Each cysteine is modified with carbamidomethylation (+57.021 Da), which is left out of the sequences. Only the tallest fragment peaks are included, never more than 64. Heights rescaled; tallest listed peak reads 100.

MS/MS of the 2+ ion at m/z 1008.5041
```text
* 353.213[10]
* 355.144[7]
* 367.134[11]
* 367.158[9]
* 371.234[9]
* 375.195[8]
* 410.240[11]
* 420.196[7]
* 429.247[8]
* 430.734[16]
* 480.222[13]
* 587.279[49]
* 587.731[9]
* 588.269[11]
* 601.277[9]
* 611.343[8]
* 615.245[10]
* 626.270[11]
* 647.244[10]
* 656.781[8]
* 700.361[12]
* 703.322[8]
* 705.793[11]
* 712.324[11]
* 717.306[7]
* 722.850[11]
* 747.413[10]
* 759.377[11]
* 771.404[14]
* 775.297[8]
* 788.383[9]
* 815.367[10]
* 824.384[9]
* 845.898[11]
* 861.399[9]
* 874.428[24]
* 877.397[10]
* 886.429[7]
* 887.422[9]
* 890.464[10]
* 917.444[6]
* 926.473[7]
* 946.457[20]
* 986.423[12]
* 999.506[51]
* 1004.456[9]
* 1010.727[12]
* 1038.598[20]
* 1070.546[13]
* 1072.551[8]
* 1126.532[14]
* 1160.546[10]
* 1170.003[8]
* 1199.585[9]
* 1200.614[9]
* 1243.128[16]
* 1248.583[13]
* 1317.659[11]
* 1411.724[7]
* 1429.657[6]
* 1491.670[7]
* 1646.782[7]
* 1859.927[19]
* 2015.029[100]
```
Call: GVLTGPEYEALDALPDAER
Confidence: 99%
PTMs: none
Calculated monoisotopic mass: 2014.9848 Da
Precursor mass error: +4.4 ppm
Explained intensity: 29%
Bonds covered: 11 of 18
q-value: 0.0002
Protein match: Nucleolar protein 3 (NOL3, O60936)
Location: 38-56
Species: Homo sapiens
Order taken from the database: G1-V2, L3-T4, G5-P6, E7-Y8, P15-D16, A17-R19
Ions assigned:
375.195 → y3
587.279 → y5
700.361 → y6
771.404 → y7
886.429 → y8
999.506 → y9
1070.546 → y10
1199.585 → y11
1491.670 → y13
1859.927 → y17
371.234 → b4
946.457 → b9
353.213 → b4-H2O
410.240 → b5-H2O
1411.724 → b14-H2O

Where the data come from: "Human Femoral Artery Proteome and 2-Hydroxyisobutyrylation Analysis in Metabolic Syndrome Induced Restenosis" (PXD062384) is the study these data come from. The sample material stems from Homo sapiens. For digestion, trypsin was used. What were the spectra measured on? timsTOF Pro. Processing: isotope clusters collapsed and converted to charge 1; other peaks left as measured.